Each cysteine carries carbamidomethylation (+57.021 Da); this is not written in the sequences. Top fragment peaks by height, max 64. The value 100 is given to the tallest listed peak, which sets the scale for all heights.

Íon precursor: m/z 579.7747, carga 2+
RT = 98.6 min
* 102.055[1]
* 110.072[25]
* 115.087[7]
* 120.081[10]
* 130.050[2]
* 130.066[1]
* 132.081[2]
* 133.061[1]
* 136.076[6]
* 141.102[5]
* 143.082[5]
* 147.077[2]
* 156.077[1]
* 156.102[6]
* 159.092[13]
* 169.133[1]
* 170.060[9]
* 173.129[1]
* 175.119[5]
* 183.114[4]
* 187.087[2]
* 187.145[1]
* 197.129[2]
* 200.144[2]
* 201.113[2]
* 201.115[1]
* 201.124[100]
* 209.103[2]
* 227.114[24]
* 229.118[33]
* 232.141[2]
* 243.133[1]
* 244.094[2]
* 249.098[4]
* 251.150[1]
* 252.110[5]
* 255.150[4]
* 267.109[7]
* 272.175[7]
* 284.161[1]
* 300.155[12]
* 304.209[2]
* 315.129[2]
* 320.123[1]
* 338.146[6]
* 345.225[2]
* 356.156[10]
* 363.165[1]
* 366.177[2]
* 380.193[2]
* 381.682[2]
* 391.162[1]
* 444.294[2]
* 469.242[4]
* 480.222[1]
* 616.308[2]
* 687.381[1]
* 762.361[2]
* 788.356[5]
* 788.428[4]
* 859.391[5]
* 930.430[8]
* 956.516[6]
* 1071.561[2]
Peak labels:
* 227.114 = y2+ +HA
* 356.156 = y3+ +E
* 469.242 = y4+ +I
* 616.308 = y5+ +F
* 788.356 = y7+ +GD
* 859.391 = y8+ +A
* 930.430 = y9+ +A
* 229.118 = b2+ +DI
* 300.155 = b3+ +A
* 209.103 = y2-H2O+
* 338.146 = y3-H2O+
* 201.124 = a2+
* 115.087 = internal AA-CO
* 143.082 = internal AA
* 243.133 = internal IE
* 244.094 = internal AGD
* 249.098 = internal EH-H2O
* 267.109 = internal EH
* 315.129 = internal AAGD
* 320.123 = internal GDF
* 380.193 = internal IEH
* 391.162 = internal AGDF
* 102.055 = E immonium
* 110.072 = H immonium
* 120.081 = F immonium
Match: DIAAGDFIEHA 0.99
Modifications: none; Mass error: -0.4 ppm; Explained intensity: 71%; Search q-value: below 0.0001; From protein: Guanylate kinase (GUK1, Q16774); Position in protein: 64-74; Species: Homo sapiens; Observed mass: 1157.535 Da

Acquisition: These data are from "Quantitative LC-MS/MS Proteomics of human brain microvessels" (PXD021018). Species of origin: Homo sapiens. Sample conditions: material: brain microvessels; extract: tryptic peptides (FASP). Digestion enzyme: trypsin. The instrument in this experiment was Q Exactive HF; ions were fragmented by HCD.